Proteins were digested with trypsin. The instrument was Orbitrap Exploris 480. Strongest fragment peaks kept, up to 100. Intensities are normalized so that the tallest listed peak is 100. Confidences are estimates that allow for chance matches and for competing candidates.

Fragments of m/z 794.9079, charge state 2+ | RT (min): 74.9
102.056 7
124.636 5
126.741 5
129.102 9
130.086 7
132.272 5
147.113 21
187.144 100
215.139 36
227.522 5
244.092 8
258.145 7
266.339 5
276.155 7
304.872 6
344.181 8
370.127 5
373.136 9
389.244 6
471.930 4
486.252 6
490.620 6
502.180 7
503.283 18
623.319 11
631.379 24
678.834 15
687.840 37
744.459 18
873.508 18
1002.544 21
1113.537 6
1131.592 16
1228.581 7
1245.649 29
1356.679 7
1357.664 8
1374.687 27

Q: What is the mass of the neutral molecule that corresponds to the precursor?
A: Mass (neutral) 1587.801 Da, computed as (m/z − 1.00728) × 2.

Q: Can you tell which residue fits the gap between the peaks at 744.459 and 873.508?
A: A gap of 129.049 fits glutamate (E), residue mass 129.043.

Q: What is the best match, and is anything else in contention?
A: {"TLENEEEIKNLEK": "99%"}

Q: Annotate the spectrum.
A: 187.144 is a2, 687.840 is y11 2+, 215.139 is b2, 1245.649 is y10, 1374.687 is y11, 631.379 is y5, 147.113 is y1, 1002.544 is y8, 744.459 is y6, 873.508 is y7, 503.283 is y4, 1131.592 is y9, 678.834 is y11-H2O 2+, 623.319 is y10 2+, 373.136 is internal ENE, 129.102 is y1-H2O, 244.092 is internal EN, 344.181 is b3, 1357.664 is y11-NH3, 1356.679 is y11-H2O, 258.145 is y2-H2O, 276.155 is y2, 102.056 is immonium E, 130.086 is y1-NH3, 502.180 is internal ENEE, 389.244 is y3, 486.252 is y4-NH3

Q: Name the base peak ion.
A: Peak at m/z 187.144, assigned a2: the first 2 residues (TL), charge 1+, minus CO.

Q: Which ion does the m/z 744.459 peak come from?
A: Assignment for m/z 744.459: y6, i.e. the last 6 residues (IKNLEK), charge 1+.